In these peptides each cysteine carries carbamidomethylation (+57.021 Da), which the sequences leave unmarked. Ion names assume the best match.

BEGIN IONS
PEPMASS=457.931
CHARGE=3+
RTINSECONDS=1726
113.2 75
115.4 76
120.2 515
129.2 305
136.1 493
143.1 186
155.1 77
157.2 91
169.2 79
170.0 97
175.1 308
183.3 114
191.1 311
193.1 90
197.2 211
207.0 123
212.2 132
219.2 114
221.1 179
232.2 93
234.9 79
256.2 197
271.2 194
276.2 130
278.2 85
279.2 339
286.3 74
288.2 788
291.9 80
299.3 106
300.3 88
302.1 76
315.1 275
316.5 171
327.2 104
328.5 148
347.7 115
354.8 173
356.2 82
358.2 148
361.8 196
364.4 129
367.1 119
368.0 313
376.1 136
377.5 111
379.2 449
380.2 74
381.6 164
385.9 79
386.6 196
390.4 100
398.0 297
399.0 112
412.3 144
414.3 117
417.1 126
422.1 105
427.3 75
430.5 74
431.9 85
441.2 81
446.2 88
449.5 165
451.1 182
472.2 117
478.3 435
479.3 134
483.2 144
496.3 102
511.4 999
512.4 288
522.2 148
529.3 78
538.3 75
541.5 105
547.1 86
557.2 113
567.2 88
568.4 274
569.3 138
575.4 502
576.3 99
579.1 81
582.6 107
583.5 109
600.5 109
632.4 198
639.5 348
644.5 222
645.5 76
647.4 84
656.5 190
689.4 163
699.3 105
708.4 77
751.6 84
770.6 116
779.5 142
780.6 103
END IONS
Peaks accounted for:
  157.2 y1-H2O
  175.1 y1
  271.2 a3
  288.2 y5++
  291.9 b6++
  379.2 y3
  478.3 y4
  479.3 y4 isotope
  511.4 b5
  512.4 b5 isotope
  575.4 y5
  576.3 y5 isotope
  639.5 b7
Ranked matches:
* KAVVLAGTGPVGM(ox)R	firm
Mods: oxidation on M13 | Elemental formula: C59H106N18O17S | Theoretical neutral mass: 1370.7704 Da | Explained intensity: 28% | Bond coverage: 7 of 13 | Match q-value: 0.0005 | Precursor neutral mass: 1370.771 Da

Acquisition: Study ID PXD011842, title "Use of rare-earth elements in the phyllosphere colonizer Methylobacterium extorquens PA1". organism=Methylorubrum extorquens PA1. Sample details: strain: PA1; material: bacterial cells. The digesting enzyme was trypsin. Spectra were acquired by HCD fragmentation; the instrument was Orbitrap Fusion. MS2 resolution: low (0.5 m/z tolerance).